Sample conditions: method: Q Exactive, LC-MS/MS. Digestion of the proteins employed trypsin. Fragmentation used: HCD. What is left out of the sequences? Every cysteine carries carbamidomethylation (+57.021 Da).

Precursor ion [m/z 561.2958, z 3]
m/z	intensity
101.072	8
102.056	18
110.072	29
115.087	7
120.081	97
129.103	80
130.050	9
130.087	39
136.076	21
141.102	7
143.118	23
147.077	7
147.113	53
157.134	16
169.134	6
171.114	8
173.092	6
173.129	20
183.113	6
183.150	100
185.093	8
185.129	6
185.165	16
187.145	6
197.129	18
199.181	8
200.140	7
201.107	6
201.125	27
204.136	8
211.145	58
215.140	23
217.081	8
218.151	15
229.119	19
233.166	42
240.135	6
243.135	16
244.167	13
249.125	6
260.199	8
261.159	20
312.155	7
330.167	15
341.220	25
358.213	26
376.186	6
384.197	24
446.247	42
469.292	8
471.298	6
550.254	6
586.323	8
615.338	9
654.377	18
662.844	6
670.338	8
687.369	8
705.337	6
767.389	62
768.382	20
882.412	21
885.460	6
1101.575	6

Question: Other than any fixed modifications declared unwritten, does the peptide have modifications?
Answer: Yes, this peptide carries deamidation on N5.

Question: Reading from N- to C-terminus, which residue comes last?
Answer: Lysine, written K.

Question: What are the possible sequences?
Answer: PIFLN(deam)TIDPSHPMAK
Confidence: 99%
Alternative assignments: n/a

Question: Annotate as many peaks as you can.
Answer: imm. H (110.07) | imm. F (120.08) | y1-H2O (129.10) | y1-NH3 (130.09) | y1 (147.11) | a2 (183.15) | internal PS (185.09) | internal TI-CO (187.15) | internal TI-H2O (197.13) | y2-H2O (200.14) | y2-NH3 (201.13) | b2 (211.15) | internal TI (215.14) | internal N(deam)T (217.08) | y2 (218.15) | internal LN(deam) (229.12) | internal IF-CO (233.17) | internal IF (261.16) | internal LN(deam)T-H2O (312.16) | internal LN(deam)T (330.17) | b3 (358.21) | internal FLN(deam) (376.19) | y7(2+) (384.20) | y4 (446.25) | b4 (471.30) | b5 (586.32) | y12(2+) (662.84) | y6 (670.34) | b6 (687.37) | y7 (767.39) | b14(2+) (768.38) | y8 (882.41)

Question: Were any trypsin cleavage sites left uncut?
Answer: The peptide contains none.